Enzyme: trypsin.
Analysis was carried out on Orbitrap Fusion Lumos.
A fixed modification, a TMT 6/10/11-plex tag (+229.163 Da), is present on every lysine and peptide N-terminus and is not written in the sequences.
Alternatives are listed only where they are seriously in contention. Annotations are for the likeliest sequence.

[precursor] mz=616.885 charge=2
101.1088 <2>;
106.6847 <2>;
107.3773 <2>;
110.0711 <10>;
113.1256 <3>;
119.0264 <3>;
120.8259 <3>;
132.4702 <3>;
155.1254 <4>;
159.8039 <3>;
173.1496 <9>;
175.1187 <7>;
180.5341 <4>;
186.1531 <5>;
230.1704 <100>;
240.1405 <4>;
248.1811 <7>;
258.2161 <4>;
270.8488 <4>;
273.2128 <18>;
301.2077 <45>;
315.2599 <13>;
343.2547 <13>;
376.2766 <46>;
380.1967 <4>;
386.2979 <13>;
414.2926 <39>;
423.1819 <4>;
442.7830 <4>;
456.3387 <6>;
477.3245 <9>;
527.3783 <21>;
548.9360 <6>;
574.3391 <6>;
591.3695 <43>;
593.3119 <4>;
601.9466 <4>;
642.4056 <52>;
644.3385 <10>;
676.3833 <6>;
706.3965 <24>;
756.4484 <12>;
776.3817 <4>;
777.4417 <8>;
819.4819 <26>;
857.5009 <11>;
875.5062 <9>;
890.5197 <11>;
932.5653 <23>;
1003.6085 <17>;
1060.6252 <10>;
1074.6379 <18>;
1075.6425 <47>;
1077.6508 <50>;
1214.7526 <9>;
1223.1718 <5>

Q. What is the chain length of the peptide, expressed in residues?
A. It has 7 residues.

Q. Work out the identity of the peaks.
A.
376.2766: y1 +K
477.3245: y2 +T
591.3695: y3 +N
706.3965: y4 +D
819.4819: y5 +L
932.5653: y6 +L
301.2077: b1 +A
414.2926: b2 +L
527.3783: b3 +L
642.4056: b4 +D
756.4484: b5 +N
857.5009: b6 +T
574.3391: y3-NH3
273.2128: a1
386.2979: a2
230.1704: tag ion

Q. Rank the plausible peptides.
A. ALLDNTK
Confidence in the match: 99%
Could also be: none

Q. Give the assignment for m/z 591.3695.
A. The peak at m/z 591.3695 is the ion y3, which here means the last 3 residues (NTK), charge 1+.